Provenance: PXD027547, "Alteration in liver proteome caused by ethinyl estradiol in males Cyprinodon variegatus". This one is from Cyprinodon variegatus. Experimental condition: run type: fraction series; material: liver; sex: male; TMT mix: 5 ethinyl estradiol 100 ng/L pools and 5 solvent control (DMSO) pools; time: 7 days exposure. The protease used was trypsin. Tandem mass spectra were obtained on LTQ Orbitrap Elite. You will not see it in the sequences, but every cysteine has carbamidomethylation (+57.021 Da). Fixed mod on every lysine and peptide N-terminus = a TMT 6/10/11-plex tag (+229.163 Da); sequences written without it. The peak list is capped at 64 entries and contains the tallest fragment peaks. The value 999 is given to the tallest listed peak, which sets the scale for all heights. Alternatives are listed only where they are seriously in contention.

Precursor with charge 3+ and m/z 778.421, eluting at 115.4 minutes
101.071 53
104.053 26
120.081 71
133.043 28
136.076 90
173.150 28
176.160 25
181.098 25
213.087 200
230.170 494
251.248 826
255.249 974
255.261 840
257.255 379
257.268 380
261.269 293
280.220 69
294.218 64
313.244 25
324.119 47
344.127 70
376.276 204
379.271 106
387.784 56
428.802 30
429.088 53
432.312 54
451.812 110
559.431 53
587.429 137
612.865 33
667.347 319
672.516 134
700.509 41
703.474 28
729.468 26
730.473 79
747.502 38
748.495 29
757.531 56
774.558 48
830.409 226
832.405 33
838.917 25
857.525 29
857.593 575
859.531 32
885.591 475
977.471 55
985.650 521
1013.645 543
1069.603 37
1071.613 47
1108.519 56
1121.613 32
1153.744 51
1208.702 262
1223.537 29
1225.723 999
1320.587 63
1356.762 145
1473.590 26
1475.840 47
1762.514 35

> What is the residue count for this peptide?
13 amino acid residues.

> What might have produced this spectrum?
KLGQQPDMFYCMK, near certain, 99%

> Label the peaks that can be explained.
{"101.071": "Imm-Q", "104.053": "Imm-M", "120.081": "Imm-F", "133.043": "Imm-C(cam)", "136.076": "Imm-Y", "230.170": "tag ion", "294.218": "b(1)^2", "344.127": "int. PDM", "376.276": "y(1)", "379.271": "b(3)^2", "559.431": "a(1)", "587.429": "b(1)", "667.347": "y(3)", "672.516": "a(2)", "700.509": "b(2)", "757.531": "b(3)", "830.409": "y(4)", "857.593": "a(4)", "885.591": "b(4)", "977.471": "y(5)", "985.650": "a(5)", "1013.645": "b(5)", "1108.519": "y(6)", "1208.702": "b(7)-NH3", "1223.537": "y(7)", "1225.723": "b(7)", "1320.587": "y(8)", "1356.762": "b(8)"}

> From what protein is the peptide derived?
alanine transaminase (A0A3Q2EGZ6), residues 450 to 462.

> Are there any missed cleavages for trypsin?
missed=1; after K1.

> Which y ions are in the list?
y1, y3, y4, y5, y6, y7 and y8.